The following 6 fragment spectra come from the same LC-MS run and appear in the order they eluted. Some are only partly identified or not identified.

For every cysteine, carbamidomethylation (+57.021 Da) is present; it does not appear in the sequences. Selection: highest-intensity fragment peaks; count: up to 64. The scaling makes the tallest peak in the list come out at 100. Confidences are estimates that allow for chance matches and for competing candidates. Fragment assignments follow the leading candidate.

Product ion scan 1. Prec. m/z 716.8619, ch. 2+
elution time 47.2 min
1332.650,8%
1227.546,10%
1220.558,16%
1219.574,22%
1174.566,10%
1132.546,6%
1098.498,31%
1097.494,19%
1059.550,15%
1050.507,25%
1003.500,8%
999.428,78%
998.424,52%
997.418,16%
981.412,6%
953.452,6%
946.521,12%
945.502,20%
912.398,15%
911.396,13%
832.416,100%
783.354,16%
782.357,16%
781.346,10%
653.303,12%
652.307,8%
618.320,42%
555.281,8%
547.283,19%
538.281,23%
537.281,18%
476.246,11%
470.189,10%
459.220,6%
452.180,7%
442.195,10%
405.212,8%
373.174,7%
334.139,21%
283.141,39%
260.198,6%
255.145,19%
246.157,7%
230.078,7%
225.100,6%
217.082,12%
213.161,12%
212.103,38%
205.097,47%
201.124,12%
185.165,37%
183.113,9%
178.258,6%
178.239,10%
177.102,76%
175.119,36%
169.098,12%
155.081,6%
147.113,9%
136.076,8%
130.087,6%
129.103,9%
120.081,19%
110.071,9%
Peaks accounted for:
  129.10 y1-H2O
  130.09 y1-NH3
  147.11 y1
  185.17 a2
  213.16 b2
  260.20 y2
  783.35 b7-H2O
  912.40 b8-H2O
  1003.50 y8
  1132.55 y9
  1219.57 y10
  1332.65 y11
Leading candidate: VLSEENEEIEIK via the M+1 peak
Reliability: 0.80
Also possible: another sequence or form - 0.20
Observed mass: 1431.709 Da (M+1 peak)

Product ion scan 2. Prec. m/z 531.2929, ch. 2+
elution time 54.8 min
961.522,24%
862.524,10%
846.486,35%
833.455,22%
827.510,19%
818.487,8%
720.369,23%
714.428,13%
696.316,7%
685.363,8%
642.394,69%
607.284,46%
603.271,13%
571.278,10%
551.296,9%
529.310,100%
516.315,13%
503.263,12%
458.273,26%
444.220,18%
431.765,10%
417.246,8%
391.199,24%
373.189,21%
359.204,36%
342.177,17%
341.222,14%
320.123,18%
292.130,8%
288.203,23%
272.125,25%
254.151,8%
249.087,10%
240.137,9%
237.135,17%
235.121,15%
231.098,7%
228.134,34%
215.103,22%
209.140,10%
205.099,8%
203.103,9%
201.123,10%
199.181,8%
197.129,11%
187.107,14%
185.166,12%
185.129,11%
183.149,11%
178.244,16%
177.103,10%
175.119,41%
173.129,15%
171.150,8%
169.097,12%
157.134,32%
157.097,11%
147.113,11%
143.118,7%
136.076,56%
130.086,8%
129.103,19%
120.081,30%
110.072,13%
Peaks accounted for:
  120.08 imm. F
  175.12 y1
  187.11 a2
  215.10 b2
  272.13 b3
  320.12 int DGF
  342.18 y3-NH3
  359.20 y3
  458.27 y4
  529.31 y5
  642.39 y6
  846.49 y8
Leading candidate: VDGFIAVPSR via the M+1 peak
Reliability: 0.99
Modifications: none; Molecular formula: C48H77N13O14; Share of listed intensity explained: 36%; Cleavages seen: 7 of 9; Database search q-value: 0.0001; Observed mass: 1060.571 Da (M+1 peak)

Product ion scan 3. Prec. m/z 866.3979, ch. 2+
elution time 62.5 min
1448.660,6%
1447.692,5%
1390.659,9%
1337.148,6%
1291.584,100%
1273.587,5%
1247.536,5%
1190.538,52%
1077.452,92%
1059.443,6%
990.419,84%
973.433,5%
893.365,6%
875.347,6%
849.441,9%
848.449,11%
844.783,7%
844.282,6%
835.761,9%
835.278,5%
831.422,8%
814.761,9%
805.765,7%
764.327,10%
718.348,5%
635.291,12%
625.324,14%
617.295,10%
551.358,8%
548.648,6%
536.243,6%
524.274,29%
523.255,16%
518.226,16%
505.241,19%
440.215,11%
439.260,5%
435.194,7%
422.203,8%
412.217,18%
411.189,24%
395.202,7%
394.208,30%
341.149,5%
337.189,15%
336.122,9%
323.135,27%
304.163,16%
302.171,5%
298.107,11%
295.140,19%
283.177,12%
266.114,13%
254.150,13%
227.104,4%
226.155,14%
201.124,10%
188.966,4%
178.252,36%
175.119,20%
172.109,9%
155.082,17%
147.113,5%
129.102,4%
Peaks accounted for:
  155.08 int GP
  175.12 y1
  201.12 int VT
  227.10 int PE
  254.15 int PGV
  266.11 b3-H2O
  302.17 int TLS
  304.16 y2
  323.14 b4-H2O
  341.15 b4
  412.22 a5
  422.20 b5-H2O
  440.22 b5
  523.26 b6-H2O
  635.29 y5
  764.33 y6
  875.35 y7-H2O
  893.37 y7
  990.42 y8
  1059.44 y9-H2O
  1077.45 y9
  1190.54 y10
  1273.59 y11-H2O
  1291.58 y11
  1390.66 y12
  1447.69 y13
Leading candidate: EGPGVTLSPEEMAEER via the M+1 peak
Reliability: 0.99
Modifications: none; Molecular formula: C71H115N19O29S; Share of listed intensity explained: 58%; Cleavages seen: 11 of 15; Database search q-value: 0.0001; Observed mass: 1730.781 Da (M+1 peak)

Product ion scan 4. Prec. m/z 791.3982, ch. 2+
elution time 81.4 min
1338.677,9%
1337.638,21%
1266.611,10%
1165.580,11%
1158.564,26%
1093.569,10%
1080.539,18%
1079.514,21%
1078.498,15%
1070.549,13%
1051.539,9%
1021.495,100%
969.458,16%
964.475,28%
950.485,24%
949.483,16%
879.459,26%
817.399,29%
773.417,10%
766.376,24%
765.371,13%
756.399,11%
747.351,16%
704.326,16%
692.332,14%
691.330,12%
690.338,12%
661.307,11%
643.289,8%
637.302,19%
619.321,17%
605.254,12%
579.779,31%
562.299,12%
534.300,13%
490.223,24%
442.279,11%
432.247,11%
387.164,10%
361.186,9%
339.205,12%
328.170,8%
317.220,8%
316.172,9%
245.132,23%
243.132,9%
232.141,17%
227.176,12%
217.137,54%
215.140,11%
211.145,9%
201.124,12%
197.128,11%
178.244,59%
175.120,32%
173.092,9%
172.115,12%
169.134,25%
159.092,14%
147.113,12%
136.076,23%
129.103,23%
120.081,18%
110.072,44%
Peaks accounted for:
  129.10 y1-H2O
  136.08 imm. Y
  147.11 y1
  217.14 a2
  245.13 b2
  317.22 y3
  328.17 b3-H2O
  432.25 y4
  1051.54 y9
  1165.58 y10
  1337.64 y12
Leading candidate: MLTANDYEVIDLGK
Reliability: 0.80
Also possible: another sequence or form - 0.20
Observed mass: 1580.782 Da

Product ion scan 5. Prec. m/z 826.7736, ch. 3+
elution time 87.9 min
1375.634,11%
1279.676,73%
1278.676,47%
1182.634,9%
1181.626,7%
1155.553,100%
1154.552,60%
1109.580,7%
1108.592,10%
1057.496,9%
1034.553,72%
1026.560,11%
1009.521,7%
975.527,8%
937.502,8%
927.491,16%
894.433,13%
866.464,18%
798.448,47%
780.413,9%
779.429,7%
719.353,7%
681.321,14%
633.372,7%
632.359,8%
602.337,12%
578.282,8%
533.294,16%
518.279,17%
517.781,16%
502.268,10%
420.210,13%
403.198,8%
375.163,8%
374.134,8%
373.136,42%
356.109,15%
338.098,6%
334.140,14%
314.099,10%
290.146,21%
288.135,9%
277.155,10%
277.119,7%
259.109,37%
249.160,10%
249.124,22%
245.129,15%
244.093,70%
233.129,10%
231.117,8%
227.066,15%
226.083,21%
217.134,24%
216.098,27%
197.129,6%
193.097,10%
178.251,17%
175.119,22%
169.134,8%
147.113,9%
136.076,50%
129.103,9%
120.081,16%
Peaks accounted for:
  136.08 imm. Y
  175.12 y1
  245.13 y4^2
  249.16 a2
  277.16 b2
  798.45 y7
  927.49 y8
  1009.52 b9
  1026.56 y9
  1108.59 b10
Leading candidate: YLLPAHGQEVITEVEPVLEANR via the M+1 peak
Reliability: 0.90
Modifications: none; Molecular formula: C111H177N29O35; Share of listed intensity explained: 16%; Cleavages seen: 8 of 21; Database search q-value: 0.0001; From protein: Beta-lactamase-like protein (Moth_0269, Q2RLT5); Taxon: Moorella thermoacetica; Observed mass: 2477.299 Da (M+1 peak)

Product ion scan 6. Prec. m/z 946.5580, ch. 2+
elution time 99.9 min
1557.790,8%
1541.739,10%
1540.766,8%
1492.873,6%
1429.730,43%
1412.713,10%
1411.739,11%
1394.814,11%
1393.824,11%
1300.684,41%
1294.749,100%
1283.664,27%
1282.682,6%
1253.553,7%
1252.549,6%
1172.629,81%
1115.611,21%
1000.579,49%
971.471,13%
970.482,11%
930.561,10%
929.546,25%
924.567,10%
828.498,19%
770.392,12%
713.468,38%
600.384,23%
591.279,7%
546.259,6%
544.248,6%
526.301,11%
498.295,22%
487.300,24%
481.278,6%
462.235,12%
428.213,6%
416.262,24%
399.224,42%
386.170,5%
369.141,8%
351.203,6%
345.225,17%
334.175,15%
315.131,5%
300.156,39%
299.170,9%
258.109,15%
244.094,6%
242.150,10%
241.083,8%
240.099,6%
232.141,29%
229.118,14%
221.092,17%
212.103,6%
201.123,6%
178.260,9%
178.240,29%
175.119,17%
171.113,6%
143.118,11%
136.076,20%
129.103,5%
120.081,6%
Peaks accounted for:
  175.12 y1
  201.12 a2
  229.12 b2
  242.15 int AAV
  299.17 int AVAG
  300.16 b3
  399.22 b4
  481.28 int PAAAVA
  498.30 b5
  924.57 y10
  1294.75 y14
  1393.82 y15
  1492.87 y16
Leading candidate: DLAVVVPATTPAAAVAGVIR via the M+1 peak
Reliability: 0.85
Also possible: another sequence or form - 0.15
Modifications: none; Molecular formula: C85H147N23O25; Share of listed intensity explained: 27%; Cleavages seen: 7 of 19; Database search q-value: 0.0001; Observed mass: 1891.101 Da (M+1 peak)

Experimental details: Sample: Moorella thermoacetica ATCC 39073. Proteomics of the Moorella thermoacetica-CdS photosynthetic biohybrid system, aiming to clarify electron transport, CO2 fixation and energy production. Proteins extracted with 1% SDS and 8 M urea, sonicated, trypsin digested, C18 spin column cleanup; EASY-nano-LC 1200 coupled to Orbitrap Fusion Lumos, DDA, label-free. The sample: strain: ATCC 39073. Proteins were subjected to digestion with trypsin. Instrument = Orbitrap Fusion Lumos; fragmentation = HCD.